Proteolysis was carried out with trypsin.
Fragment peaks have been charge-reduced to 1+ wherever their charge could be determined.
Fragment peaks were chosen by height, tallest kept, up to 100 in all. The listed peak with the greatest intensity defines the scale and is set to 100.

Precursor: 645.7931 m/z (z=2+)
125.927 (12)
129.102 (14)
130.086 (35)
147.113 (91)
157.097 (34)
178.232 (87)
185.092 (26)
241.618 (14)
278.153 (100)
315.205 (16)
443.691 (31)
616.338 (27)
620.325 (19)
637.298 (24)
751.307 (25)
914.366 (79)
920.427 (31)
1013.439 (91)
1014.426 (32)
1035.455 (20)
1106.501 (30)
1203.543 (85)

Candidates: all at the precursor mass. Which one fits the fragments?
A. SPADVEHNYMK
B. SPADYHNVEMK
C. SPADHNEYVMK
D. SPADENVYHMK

Option C, SPADHNEYVMK.

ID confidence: 0.99
Assignments: y1 (147.113) | y2 (278.153) | y7 (920.427) | y8 (1035.455) | y9 (1106.501) | y10 (1203.543) | b2 (185.092) | b7 (751.307) | b8 (914.366) | b9 (1013.439) | y1-H2O (129.102) | y1-NH3 (130.086) | a2 (157.097)